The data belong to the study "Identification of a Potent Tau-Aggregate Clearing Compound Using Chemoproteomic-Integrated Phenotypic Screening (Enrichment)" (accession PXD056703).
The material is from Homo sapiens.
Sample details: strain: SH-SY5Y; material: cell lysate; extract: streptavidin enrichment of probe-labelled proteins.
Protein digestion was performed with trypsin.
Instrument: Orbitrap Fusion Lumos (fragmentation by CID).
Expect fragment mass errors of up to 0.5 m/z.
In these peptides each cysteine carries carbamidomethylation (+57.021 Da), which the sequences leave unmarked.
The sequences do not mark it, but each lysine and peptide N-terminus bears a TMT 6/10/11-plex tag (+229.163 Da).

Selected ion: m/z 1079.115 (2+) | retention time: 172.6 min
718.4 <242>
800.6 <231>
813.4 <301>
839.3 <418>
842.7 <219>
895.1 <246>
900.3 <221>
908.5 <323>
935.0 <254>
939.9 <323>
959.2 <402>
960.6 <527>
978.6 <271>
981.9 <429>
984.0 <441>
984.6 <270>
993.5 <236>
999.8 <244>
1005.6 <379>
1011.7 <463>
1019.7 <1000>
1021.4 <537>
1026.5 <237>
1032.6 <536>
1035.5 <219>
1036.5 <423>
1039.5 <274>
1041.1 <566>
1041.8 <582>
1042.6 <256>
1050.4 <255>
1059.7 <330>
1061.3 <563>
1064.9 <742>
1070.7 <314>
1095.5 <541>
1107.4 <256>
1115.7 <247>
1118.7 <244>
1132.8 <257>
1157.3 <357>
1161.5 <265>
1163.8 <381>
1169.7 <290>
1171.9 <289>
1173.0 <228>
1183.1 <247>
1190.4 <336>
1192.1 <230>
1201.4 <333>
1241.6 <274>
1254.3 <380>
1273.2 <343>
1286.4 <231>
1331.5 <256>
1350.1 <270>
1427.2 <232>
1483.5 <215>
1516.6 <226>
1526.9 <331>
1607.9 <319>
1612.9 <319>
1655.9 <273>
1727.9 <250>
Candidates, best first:
* LSDESIFSAFLSVVGK (confidence 99%)
Mods: only the fixed ones
Calculated mass: 2156.2135 Da
Bonds covered: 6 of 15
Protein's organism: Homo sapiens
What each peak is: {"718.4": "y5", "978.6": "y7", "993.5": "a7", "1021.4": "b7", "1118.7": "y9-H2O", "1161.5": "b9-H2O", "1526.9": "b12", "1607.9": "b13-H2O", "1612.9": "y13", "1727.9": "y14"}